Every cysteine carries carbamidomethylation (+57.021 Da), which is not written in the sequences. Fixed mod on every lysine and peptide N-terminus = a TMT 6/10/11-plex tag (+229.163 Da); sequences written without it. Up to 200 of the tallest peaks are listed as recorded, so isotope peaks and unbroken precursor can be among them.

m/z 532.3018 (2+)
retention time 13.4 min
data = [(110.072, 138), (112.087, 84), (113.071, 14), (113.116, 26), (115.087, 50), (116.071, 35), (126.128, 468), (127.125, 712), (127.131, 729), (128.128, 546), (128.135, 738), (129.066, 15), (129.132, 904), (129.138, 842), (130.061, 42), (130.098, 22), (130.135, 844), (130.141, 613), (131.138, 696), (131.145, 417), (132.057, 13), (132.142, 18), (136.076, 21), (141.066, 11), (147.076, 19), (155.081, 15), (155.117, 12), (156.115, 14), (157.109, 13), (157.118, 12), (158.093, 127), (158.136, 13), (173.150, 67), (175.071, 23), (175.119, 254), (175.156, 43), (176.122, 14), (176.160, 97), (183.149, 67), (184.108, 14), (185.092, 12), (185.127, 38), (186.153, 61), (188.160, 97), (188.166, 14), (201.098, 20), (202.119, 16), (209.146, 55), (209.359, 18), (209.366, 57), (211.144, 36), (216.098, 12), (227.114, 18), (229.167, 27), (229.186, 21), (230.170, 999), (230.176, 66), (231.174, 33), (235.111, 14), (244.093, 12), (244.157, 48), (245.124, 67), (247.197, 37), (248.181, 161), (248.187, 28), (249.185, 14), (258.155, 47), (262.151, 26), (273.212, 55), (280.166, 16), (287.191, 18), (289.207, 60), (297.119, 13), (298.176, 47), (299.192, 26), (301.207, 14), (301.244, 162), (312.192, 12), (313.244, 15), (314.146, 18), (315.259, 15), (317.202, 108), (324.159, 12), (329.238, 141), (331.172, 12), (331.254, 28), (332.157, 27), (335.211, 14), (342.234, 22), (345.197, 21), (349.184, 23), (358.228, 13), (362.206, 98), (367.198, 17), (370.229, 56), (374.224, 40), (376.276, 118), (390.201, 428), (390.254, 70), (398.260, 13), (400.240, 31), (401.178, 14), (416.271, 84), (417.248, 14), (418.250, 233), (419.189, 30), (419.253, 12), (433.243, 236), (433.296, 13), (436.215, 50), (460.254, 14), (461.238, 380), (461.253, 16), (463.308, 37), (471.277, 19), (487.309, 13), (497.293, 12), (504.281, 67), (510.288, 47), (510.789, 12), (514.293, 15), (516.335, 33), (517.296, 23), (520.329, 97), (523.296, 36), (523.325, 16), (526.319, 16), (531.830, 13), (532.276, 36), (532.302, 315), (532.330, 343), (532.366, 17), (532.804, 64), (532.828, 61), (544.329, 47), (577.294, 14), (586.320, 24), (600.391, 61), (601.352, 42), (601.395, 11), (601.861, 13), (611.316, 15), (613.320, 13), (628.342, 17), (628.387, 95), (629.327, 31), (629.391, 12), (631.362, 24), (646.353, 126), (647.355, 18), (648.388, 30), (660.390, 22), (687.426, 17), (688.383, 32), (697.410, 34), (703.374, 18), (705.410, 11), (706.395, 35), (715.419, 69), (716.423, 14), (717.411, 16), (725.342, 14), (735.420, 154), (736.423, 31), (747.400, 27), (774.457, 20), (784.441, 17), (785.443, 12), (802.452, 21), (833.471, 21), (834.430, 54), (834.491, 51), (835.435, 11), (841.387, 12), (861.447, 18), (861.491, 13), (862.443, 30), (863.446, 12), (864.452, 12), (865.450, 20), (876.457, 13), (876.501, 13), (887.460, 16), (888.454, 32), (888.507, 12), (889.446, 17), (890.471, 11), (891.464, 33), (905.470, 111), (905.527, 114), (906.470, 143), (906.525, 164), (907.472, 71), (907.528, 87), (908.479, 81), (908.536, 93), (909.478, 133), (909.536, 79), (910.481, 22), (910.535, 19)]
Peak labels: 175.119 = y1 | 262.151 = y2 | 349.184 = y3 | 436.215 = y4 | 646.353 = y6 | 747.400 = y7 | 317.202 = b1 | 418.250 = b2 | 628.387 = b4 | 715.419 = b5 | 802.452 = b6 | 157.109 = y1-H2O | 158.093 = y1-NH3 | 245.124 = y2-NH3 | 331.172 = y3-H2O | 332.157 = y3-NH3 | 419.189 = y4-NH3 | 628.342 = y6-H2O | 629.327 = y6-NH3 | 400.240 = b2-H2O | 497.293 = b3-H2O | 697.410 = b5-H2O | 784.441 = b6-H2O | 289.207 = a1 | 390.254 = a2 | 487.309 = a3 | 600.391 = a4 | 687.426 = a5 | 774.457 = a6 | 523.296 = p-H2O^2 | 532.302 = p^2 | 112.087 = imm(R-NH3) | 230.170 = whole tag | 126.128 = reporter | 127.125 = reporter | 127.131 = reporter | 128.128 = reporter | 128.135 = reporter | 129.132 = reporter | 129.138 = reporter | 130.135 = reporter | 130.141 = reporter | 131.138 = reporter | 131.145 = reporter | 132.142 = reporter M+1 | 176.122 = y1 M+1 | 231.174 = whole tag M+1 | 419.253 = b2 M+1 | 532.804 = p^2 M+1 | 601.395 = a4 M+1 | 629.391 = b4 M+1 | 647.355 = y6 M+1 | 716.423 = b5 M+1 | 785.443 = b6-H2O M+1
Interpretation: STPISSSR (prob. 0.99)
Mods: only the fixed ones; Formula: C41[13C]4H79N12[15N]O16; Intensity explained: 61%; Bonds covered: 6 of 7; Neutral mass: 1062.589 Da; Residues the ladder does not order: P3-I4

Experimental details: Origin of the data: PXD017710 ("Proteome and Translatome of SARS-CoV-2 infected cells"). The sample under study is from Homo sapiens. Digest: trypsin. Fragment spectra were generated by HCD and measured on Q Exactive HF.